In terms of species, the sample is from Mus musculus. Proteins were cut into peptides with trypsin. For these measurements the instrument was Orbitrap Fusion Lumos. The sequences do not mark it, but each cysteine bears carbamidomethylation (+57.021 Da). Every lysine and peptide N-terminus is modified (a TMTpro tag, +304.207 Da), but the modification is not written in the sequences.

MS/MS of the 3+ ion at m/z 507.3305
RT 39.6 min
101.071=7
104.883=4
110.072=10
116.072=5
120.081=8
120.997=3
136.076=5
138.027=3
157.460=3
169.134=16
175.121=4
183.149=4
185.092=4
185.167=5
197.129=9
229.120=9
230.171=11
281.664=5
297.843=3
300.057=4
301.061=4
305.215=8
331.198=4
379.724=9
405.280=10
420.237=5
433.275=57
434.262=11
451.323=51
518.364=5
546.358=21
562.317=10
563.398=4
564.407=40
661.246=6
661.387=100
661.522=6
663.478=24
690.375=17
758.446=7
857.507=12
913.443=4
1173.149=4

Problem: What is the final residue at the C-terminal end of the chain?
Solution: Lysine, symbol K.

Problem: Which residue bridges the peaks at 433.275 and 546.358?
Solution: The distance between the peaks is 113.083, which fits the residue mass of leucine or isoleucine (L/I), 113.084.

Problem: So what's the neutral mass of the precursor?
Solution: (m/z − 1.00728) × 3 = 1518.970 Da.

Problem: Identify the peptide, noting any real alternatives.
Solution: QIDPVVLK
Conf.: high, 99%

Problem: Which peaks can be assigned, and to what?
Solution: 451.323 -> y1 | 564.407 -> y2 | 663.478 -> y3 | 433.275 -> b1 | 546.358 -> b2 | 661.387 -> b3 | 758.446 -> b4 | 857.507 -> b5 | 405.280 -> a1 | 518.364 -> a2 | 169.134 -> internal PV-CO | 197.129 -> internal PV | 229.120 -> internal ID | 101.071 -> imm Q | 305.215 -> whole tag

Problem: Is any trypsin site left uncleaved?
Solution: No missed cleavages.

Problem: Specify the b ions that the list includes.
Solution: b1, b2, b3, b4 and b5.

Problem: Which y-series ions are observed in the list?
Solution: y1, y2 and y3.